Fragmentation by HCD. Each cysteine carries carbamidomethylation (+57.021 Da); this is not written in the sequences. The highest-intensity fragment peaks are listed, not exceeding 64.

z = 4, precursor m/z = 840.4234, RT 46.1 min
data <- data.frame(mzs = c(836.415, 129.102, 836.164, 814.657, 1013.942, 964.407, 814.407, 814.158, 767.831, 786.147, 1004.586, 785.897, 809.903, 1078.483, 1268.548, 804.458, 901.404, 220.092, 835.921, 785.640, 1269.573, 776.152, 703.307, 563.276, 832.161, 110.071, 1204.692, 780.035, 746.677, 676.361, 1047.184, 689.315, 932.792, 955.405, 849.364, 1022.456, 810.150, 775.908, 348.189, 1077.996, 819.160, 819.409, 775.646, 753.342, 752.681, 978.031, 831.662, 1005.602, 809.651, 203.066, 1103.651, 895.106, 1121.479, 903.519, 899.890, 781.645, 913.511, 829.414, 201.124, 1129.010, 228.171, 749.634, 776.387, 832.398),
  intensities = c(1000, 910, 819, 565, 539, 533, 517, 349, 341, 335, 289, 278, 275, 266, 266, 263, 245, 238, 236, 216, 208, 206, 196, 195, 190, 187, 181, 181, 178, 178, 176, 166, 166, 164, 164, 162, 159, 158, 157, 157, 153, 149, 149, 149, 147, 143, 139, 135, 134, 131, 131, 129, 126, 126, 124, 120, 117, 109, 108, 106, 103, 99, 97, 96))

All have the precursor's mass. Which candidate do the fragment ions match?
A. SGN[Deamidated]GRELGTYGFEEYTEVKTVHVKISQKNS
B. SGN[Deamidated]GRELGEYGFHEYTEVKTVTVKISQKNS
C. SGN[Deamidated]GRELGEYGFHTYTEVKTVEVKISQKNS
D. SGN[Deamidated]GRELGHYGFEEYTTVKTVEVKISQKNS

Option B, SGN[Deamidated]GRELGEYGFHEYTEVKTVTVKISQKNS.

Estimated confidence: 90%
Peak annotations: 110.071 H immonium; 201.124 int TV; 203.066 y2-17; 220.092 y2; 228.171 int VK; 348.189 y3; 563.276 y5; 676.361 y6; 703.307 b13^2; 752.681 b20^3; 767.831 b14^2; 775.646 y27^4; 804.458 y7; 835.921 parent-18^4; 836.164 parent-17^4; 836.415 parent-17^4 isotope; 849.364 b15^2; 895.106 b24^3; 899.890 b16^2; 901.404 b9; 903.519 y8; 932.792 b25^3; 955.405 b17-18^2; 964.407 b17^2; 1004.586 y9; 1013.942 b18^2; 1047.184 b28^3; 1077.996 b19^2; 1103.651 y10; 1121.479 b11; 1204.692 y11; 1268.548 b12; 1269.573 b23-17^2